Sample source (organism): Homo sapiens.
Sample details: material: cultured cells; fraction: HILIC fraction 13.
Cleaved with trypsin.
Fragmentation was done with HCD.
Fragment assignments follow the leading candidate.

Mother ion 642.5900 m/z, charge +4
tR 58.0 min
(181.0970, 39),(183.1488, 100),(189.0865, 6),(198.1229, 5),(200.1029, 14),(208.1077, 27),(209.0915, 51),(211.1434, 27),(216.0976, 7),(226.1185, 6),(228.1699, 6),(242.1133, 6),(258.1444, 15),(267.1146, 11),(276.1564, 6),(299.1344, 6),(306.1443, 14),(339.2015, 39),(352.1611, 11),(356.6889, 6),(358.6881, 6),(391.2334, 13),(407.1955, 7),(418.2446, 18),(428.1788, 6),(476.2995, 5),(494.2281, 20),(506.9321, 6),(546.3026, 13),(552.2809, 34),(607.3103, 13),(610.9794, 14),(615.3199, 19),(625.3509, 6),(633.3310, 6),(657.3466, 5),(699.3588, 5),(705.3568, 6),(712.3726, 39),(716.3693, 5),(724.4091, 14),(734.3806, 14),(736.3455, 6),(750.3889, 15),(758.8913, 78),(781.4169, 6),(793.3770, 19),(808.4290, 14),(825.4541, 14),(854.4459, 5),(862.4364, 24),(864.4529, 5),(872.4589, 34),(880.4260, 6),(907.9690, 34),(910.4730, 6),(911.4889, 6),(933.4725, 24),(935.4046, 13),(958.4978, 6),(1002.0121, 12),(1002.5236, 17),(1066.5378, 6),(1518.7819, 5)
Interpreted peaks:
276.1564: y2+
407.1955: y3+
494.2281: y4+
607.3103: y5+
736.3455: y6+
793.3770: y7+
758.8913: y13++
808.4290: y14++
872.4589: y16++
907.9690: y17++
958.4978: y18++
1002.0121: y19++
226.1185: b2+
258.1444: y2-H2O+
208.1077: b2-H2O+
209.0915: b2-NH3+
306.1443: b3-NH3+
418.2446: b4-H2O+
546.3026: b5-H2O+
633.3310: b6-H2O+
734.3806: b7-H2O+
862.4364: b9-H2O+
933.4725: b10-H2O+
198.1229: a2+
183.1488: PI-CO internal
189.0865: ST internal
200.1029: AGA internal
211.1434: PI internal
216.0976: QS internal
339.2015: PIQ internal
724.4091: PVRNEK internal
Candidate: QPPIQSTAGAVPVRNEKGEISMEK isolated at M+1 [90%]
Theoretical neutral mass: 2565.3221 Da
Share of listed intensity explained: 65%
Cleavages seen: 13 of 23
Protein: Microfibrillar-associated protein 1 (MFAP1, P55081)
Taxon: Homo sapiens
Precursor neutral mass: 2566.331 Da (M+1 peak)
Residues the ladder does not order: Q1-P2, P3-Q5, G9-A10, P12-K17, E23-K24